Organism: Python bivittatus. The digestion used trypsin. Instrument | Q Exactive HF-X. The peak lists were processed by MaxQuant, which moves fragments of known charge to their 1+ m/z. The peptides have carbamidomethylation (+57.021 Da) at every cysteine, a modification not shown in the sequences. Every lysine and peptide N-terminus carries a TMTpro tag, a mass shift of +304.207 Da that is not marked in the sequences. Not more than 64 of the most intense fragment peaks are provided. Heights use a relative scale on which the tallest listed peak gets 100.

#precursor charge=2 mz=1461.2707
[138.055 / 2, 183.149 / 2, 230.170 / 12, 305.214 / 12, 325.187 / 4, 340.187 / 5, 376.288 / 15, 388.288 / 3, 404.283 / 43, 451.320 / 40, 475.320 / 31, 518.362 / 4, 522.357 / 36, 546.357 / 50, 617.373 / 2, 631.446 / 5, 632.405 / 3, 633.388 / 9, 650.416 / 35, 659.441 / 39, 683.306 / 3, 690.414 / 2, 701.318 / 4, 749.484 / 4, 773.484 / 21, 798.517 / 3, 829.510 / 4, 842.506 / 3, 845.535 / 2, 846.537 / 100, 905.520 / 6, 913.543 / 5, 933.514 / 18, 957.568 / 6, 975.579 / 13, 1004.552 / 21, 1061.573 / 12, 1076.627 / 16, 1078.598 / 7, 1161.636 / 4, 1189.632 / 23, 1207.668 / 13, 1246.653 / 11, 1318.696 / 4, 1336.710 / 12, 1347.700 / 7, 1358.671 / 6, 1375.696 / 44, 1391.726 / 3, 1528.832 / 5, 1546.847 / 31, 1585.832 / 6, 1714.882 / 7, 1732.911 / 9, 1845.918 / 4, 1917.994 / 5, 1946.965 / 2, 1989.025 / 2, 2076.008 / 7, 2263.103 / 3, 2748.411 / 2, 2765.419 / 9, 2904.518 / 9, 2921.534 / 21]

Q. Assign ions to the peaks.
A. y1 +K (451.320); y2 +A (522.357); y3 +Q (650.416); y4 +V (749.484); y5 +P (846.537); y6 +E (975.579); y7 +T (1076.627); y8 +M (1207.668); y9 +E (1336.710); y11 +PI (1546.847); y13 +GE (1732.911); y15 +GQ (1917.994); y16 +A (1989.025); y18 +NC (2263.103); b1 +V (404.283); b2 +A (475.320); b3 +A (546.357); b4 +I (659.441); b5 +N (773.484); b6 +C (933.514); b7 +A (1004.552); b8 +G (1061.573); b9 +Q (1189.632); b10 +G (1246.653); b11 +E (1375.696); b13 +PI (1585.832); b14 +E (1714.882); b15 +M (1845.918); b16 +T (1946.965); b17 +E (2076.008); y3-H2O (632.405); y3-NH3 (633.388); y5-NH3 (829.510); y6-H2O (957.568); y9-H2O (1318.696); y11-H2O (1528.832); b11-NH3 (1358.671); a1 (376.288); a3 (518.362); a4 (631.446); a6 (905.520); a9 (1161.636); a11 (1347.700); prec (2921.534); internal PVQ (325.187); internal EPI (340.187); internal PIEMTE (701.318); whole tag (305.214)

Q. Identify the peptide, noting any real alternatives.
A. VAAINCAGQGEPIEMTEPVQAK [99%]

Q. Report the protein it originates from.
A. Titin (TTN, A0A9F5I8Y1), residues 26534 to 26555.

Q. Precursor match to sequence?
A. With a calculated m/z of 1461.2715, the error comes to -0.5 ppm.

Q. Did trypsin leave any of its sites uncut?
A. None.

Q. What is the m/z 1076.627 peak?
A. mz=1076.627; ion=y7; description=the last 7 residues (TEPVQAK), charge 1+